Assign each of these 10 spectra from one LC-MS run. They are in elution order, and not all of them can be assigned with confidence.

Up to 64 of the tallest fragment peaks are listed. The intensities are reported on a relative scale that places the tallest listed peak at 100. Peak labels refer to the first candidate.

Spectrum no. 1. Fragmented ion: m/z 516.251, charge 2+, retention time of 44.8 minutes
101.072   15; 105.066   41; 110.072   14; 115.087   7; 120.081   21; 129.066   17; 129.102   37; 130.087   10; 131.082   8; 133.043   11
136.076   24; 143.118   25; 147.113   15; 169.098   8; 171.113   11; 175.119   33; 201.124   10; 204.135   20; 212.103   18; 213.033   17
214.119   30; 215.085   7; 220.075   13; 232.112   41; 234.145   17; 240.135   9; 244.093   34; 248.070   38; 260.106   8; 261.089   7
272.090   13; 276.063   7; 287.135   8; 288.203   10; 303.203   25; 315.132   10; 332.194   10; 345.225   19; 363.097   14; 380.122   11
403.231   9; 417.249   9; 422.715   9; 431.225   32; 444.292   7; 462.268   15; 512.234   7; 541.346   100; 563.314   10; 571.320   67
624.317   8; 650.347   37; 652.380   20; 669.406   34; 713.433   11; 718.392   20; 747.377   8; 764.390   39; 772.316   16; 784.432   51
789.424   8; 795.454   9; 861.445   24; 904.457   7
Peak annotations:
175.119 y1
288.203 y2
345.225 y3
444.292 y4
541.346 y5
669.406 y6
784.432 y7
248.070 b2
363.097 b3
652.380 y6-NH3
220.075 a2
101.072 immonium Q
133.043 immonium C(cam)
Proposed peptides:
- SC[Carbamidomethyl]DQPVGLR (prob. 0.99)

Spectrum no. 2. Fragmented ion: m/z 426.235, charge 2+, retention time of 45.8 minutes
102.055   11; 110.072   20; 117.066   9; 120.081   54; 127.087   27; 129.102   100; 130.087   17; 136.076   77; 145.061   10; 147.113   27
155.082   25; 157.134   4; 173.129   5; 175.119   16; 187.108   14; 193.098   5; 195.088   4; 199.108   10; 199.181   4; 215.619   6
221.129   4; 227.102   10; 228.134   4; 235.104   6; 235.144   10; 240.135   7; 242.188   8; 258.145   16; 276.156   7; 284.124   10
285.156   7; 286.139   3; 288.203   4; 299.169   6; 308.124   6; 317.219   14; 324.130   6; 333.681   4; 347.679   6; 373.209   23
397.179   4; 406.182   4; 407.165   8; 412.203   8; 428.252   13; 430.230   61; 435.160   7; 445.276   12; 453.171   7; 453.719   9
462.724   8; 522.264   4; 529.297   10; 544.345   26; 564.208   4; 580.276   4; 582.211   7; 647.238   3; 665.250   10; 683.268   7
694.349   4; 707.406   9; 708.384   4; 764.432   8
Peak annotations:
147.113 y1
317.219 y3
445.276 y4
544.345 y5
707.406 y6
764.432 y7
145.061 b2
308.124 b3
129.102 y1-H2O
130.087 y1-NH3
242.188 y2-H2O
428.252 y4-NH3
117.066 a2
285.156 int VQG
299.169 int QGL
136.076 immonium Y
Proposed peptides:
- SGYVQGLK (prob. 0.99)

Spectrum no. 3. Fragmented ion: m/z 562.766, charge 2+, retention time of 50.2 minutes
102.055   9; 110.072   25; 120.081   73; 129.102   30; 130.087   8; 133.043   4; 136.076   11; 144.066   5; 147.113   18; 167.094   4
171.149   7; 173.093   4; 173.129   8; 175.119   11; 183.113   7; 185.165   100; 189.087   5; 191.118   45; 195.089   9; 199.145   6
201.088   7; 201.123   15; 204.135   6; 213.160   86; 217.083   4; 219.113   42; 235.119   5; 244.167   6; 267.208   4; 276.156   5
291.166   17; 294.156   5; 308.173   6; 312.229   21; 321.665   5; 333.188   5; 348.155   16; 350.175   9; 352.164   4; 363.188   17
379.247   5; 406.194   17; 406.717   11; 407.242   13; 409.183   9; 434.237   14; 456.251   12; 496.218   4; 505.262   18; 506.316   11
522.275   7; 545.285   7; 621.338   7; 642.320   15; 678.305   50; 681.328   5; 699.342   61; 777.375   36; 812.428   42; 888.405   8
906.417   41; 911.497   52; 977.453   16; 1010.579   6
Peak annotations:
175.119 y1
333.188 y3
434.237 y4
678.305 y6
777.375 y7
906.417 y8
977.453 y9
219.113 b2
348.155 b3
888.405 y8-H2O
191.118 a2
102.055 immonium E
120.081 immonium F
Proposed peptides:
- FAEVDETTGR (prob. 0.99)

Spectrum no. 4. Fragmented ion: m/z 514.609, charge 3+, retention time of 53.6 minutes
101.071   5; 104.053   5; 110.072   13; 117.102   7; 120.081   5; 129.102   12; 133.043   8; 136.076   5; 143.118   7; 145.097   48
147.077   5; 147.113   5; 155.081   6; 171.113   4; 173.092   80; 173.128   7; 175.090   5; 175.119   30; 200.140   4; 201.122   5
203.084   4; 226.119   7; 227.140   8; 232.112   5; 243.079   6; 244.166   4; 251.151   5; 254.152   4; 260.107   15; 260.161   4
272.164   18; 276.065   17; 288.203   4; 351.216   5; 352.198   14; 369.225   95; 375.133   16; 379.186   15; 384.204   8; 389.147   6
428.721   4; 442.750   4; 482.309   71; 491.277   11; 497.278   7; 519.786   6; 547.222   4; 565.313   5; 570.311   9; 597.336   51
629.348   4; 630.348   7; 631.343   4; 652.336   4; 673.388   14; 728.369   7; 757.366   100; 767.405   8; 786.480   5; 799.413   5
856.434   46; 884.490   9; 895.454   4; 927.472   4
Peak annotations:
175.119 y1
884.490 y8
442.750 y8 2+
491.277 y9 2+
519.786 y10 2+
570.311 y11 2+
203.084 b2
175.090 a2
101.071 immonium Q
Proposed peptides:
- VCSITGPPDKVQAAR (prob. 0.65)

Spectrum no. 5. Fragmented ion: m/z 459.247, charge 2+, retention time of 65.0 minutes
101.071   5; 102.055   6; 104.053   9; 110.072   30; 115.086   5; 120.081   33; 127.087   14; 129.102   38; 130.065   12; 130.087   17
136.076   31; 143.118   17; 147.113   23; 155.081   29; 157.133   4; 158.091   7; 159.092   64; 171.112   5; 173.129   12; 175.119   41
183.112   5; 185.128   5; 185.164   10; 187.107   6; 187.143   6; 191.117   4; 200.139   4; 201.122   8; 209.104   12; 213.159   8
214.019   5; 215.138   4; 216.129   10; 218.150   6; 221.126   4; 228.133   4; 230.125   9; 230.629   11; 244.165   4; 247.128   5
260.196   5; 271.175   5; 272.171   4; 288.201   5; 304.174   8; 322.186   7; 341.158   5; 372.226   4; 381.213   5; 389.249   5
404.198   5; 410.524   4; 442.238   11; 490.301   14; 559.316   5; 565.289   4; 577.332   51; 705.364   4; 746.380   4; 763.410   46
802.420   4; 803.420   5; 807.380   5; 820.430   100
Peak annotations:
175.119 y1
288.201 y2
389.249 y3
490.301 y4
577.332 y5
763.410 y6
820.430 y7
155.081 b2
341.158 b3
158.091 y1-NH3
271.175 y2-NH3
372.226 y3-NH3
559.316 y5-H2O
746.380 y6-NH3
802.420 y7-H2O
127.087 a2
187.143 int TL-CO
215.138 int TL
159.092 immonium W
Proposed peptides:
- PGWSTTLR (prob. 0.99)

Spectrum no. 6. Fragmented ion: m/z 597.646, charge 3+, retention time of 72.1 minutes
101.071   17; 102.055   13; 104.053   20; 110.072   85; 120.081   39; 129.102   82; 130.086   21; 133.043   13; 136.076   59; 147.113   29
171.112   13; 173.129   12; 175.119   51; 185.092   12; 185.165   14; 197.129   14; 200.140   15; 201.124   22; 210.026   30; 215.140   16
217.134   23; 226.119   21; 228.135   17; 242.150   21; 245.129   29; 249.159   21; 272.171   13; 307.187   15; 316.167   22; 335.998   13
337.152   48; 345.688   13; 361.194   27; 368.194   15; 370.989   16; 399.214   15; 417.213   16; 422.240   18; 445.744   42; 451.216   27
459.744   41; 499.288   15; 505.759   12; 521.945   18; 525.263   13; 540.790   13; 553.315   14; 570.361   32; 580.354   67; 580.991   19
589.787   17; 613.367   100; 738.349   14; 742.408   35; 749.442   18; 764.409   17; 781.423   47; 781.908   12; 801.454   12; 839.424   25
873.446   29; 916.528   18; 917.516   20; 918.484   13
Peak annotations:
175.119 y1
613.367 y5
307.187 y5 2+
742.408 y6
873.446 y7
505.759 y8 2+
781.908 y13 2+
839.424 y14 2+
781.423 b7
918.484 b8
459.744 b8 2+
525.263 b9 2+
589.787 b10 2+
499.288 y4-NH3
201.124 a2
102.055 immonium E
104.053 immonium M
110.072 immonium H
Proposed peptides:
- IN[Deamidated]GRPIEHMEPEVLR (prob. 0.95)

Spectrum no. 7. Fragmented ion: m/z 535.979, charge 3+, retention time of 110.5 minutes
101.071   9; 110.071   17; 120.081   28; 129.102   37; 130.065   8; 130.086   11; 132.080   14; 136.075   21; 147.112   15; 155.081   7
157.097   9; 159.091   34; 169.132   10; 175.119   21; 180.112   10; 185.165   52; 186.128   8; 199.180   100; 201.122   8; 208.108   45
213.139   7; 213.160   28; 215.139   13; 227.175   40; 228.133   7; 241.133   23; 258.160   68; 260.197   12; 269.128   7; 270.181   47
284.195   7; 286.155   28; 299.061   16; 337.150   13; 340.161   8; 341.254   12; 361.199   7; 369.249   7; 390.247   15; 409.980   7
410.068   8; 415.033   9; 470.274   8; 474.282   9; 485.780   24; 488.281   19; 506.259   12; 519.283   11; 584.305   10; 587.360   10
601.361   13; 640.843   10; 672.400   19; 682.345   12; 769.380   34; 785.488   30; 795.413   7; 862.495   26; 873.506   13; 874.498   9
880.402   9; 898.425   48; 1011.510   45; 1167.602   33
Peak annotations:
147.112 y1
519.283 y4
682.345 y5
769.380 y6
898.425 y7
1011.510 y8
506.259 y8 2+
1167.602 y10
584.305 y10 2+
640.843 y11 2+
227.175 b2
129.102 y1-H2O
130.086 y1-NH3
199.180 a2
136.075 immonium Y
Proposed peptides:
- LIVIGVIESYES[Formyl]KK (prob. 0.90)

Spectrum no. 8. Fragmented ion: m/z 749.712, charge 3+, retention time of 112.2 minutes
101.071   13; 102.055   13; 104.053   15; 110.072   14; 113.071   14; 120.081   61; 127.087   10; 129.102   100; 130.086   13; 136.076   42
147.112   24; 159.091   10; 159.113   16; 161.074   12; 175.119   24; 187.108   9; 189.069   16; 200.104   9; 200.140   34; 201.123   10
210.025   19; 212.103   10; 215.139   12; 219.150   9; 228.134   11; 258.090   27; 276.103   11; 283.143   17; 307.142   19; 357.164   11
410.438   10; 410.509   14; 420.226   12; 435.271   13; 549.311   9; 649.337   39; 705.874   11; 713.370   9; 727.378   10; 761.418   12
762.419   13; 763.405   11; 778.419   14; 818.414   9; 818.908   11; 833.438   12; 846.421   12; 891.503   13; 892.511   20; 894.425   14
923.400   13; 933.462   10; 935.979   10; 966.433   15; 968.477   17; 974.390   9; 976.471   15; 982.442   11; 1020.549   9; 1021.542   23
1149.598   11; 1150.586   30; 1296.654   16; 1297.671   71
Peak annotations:
147.112 y1
307.142 y2
420.226 y3
649.337 y5
762.419 y6
1297.671 y13
705.874 y14 2+
935.979 y18 2+
189.069 b2
276.103 b3
129.102 y1-H2O
130.086 y1-NH3
818.414 y16-NH3 2+
258.090 b3-H2O
357.164 b4-H2O
161.074 a2
228.134 int IGG
101.071 immonium Q
104.053 immonium M
110.072 immonium H
120.081 immonium F
Proposed peptides:
- GMSVFAQNIGGGVGHAITQLC[Carbamidomethyl]K selected as M+2 (prob. 0.90)

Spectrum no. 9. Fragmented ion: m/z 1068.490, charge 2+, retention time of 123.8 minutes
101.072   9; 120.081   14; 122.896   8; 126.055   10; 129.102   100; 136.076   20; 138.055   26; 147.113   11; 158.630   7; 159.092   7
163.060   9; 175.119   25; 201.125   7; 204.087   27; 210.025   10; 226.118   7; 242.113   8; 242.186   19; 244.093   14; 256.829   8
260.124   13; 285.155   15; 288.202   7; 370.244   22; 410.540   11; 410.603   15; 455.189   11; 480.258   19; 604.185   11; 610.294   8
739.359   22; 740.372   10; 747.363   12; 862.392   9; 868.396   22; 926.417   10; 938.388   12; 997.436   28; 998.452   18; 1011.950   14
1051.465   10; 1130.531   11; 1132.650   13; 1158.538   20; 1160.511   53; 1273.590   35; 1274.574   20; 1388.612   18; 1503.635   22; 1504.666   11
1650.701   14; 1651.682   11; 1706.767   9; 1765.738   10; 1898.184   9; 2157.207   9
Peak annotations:
175.119 y1
480.258 y4
739.359 y6
868.396 y7
997.436 y8
1160.511 y9
1273.590 y10
1388.612 y11
1503.635 y12
1650.701 y13
1765.738 y14
242.186 b2
370.244 b3
747.363 b6
862.392 b7
938.388 y15-H2O 2+
244.093 int QD
101.072 immonium Q
120.081 immonium F
136.076 immonium Y
Proposed peptides:
- IKQDFDDLYEEMQTGFR selected as M+1 (prob. 0.99)

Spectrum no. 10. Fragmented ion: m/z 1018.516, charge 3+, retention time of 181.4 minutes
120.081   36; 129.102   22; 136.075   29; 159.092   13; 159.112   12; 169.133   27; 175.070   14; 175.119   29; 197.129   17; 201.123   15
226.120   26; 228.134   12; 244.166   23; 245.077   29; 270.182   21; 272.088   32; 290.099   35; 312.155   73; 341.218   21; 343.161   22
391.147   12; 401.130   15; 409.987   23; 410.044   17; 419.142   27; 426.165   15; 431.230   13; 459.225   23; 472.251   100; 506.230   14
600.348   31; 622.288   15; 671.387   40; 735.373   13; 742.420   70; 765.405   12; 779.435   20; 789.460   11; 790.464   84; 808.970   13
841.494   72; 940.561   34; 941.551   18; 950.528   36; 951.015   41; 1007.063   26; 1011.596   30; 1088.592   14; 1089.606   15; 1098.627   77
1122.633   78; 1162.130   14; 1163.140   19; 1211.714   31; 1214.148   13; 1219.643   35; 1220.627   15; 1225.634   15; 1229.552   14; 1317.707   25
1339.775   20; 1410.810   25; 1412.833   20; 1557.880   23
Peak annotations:
175.119 y1
472.251 y4
600.348 y5
671.387 y6
742.420 y7
841.494 y8
940.561 y9
1011.596 y10
1098.627 y11
1211.714 y12
1339.775 y13
1410.810 y14
1557.880 y15
779.435 y15 2+
950.528 y18 2+
1007.063 y19 2+
1088.592 y20 2+
1162.130 y21 2+
1219.643 y22 2+
1317.707 y24 2+
175.070 b2
290.099 b3
419.142 b4
272.088 b3-H2O
401.130 b4-H2O
391.147 a4
169.133 int PV-CO
197.129 int PV
201.123 int LS
228.134 int LN
245.077 int DE
270.182 int AVV
312.155 int PVD
341.218 int AVVA
343.161 int LND
426.165 int DFY
459.225 int PVDF
622.288 int PVDFY
735.373 int PVDFYL
120.081 immonium F
136.075 immonium Y
Proposed peptides:
- SSDEPVDFYLNDLFAQLSAVVAAKPAER selected as M+1 (prob. 0.99)

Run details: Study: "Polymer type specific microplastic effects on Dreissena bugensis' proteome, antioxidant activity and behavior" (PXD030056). Derived from Dreissena rostriformis bugensis. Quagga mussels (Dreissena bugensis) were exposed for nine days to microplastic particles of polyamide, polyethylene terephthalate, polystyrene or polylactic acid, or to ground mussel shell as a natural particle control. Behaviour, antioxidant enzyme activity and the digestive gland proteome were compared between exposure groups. Conditions of this sample: material: digestive gland. Digestion of the proteins employed trypsin. Mass spectrometer used: Q Exactive HF-X.